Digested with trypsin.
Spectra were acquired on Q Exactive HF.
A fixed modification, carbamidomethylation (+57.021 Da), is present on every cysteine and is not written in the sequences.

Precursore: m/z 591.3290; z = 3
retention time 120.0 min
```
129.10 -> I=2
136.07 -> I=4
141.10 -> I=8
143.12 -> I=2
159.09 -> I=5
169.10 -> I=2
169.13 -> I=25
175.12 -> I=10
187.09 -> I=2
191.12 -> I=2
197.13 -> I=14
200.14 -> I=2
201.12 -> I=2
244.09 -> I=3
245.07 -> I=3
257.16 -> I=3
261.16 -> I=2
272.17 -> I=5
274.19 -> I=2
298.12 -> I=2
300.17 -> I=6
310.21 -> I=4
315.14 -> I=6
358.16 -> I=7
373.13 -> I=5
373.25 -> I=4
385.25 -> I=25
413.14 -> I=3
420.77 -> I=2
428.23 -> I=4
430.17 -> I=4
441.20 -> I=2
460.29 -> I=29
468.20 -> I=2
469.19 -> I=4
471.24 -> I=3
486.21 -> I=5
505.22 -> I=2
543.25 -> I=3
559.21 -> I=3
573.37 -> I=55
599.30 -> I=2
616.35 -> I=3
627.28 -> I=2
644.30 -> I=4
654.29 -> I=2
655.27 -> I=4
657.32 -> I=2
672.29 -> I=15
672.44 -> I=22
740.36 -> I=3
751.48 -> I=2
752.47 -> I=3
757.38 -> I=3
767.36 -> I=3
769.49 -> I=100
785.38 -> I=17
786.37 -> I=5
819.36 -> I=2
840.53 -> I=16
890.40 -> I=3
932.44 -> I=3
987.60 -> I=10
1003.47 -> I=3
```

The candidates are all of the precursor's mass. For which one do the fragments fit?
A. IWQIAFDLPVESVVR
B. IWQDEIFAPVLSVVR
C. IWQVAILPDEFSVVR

Option B, IWQDEIFAPVLSVVR.

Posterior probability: 0.99
Matched peaks:
* 769.49 = y7
* 573.37 = y5
* 460.29 = y4
* 385.25 = y7(2+)
* 169.13 = internal-PV-CO
* 672.44 = y6
* 785.38 = b6
* 840.53 = y8
* 672.29 = b5
* 197.13 = internal-PV
* 987.60 = y9
* 175.12 = y1
* 141.10 = internal-AP-CO
* 358.16 = internal-DEI
* 315.14 = internal-WQ
* 300.17 = b2
* 373.13 = internal-QDE
* 159.09 = Imm-W
* 486.21 = internal-QDEI
* 272.17 = a2
* 430.17 = internal-WQD
* 428.23 = b3
* 644.30 = a5
* 655.27 = b5-NH3
* 373.25 = y3
* 310.21 = internal-PVL
* 559.21 = internal-WQDE
* 767.36 = b6-H2O
* 1003.47 = b8
* 757.38 = a6
* 543.25 = b4
* 752.47 = y7-NH3
* 257.16 = y2-NH3
* 932.44 = b7
* 244.09 = internal-QD
* 245.07 = internal-DE
* 505.22 = internal-DEIF
* 274.19 = y2
* 169.10 = internal-AP
* 654.29 = b5-H2O
* 261.16 = internal-IF
* 420.77 = y8(2+)
* 201.12 = internal-LS
* 751.48 = y7-H2O